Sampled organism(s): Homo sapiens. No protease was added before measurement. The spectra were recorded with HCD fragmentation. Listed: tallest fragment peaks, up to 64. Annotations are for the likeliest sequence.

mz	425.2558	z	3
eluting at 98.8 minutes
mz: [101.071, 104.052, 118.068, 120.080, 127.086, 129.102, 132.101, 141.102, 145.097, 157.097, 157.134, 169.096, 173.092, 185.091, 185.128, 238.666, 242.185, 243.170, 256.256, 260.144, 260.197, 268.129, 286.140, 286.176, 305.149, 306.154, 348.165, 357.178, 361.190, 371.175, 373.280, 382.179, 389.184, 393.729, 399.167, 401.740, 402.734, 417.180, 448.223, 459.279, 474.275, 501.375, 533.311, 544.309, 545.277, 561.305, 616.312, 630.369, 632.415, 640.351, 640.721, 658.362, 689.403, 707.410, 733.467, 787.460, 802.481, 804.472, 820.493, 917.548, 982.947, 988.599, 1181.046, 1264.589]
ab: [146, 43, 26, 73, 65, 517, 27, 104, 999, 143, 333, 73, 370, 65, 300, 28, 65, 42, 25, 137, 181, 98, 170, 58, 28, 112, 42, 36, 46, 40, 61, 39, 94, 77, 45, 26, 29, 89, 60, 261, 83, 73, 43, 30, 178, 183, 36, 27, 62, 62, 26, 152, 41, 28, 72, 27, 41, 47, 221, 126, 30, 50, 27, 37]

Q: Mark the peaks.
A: 132.101 (y1) | 260.197 (y2) | 373.280 (y3) | 501.375 (y4) | 632.415 (y5) | 733.467 (y6) | 820.493 (y7) | 917.548 (y8) | 459.279 (y8 2+) | 173.092 (b2) | 286.176 (b3) | 242.185 (y2-H2O) | 243.170 (y2-NH3) | 802.481 (y7-H2O) | 145.097 (a2) | 268.129 (internal PST-H2O) | 286.140 (internal PST) | 357.178 (internal APST) | 361.190 (internal TMK) | 417.180 (internal PSTM) | 448.223 (internal STMK) | 474.275 (internal TMKI) | 545.277 (internal PSTMK) | 658.362 (internal PSTMKI) | 104.052 (imm. M)

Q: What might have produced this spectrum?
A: TALAPSTMKIKI
Confidence: 0.99

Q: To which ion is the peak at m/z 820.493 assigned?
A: The peak at m/z 820.493 belongs to y7, i.e. the last 7 residues (STMKIKI), charge 1+.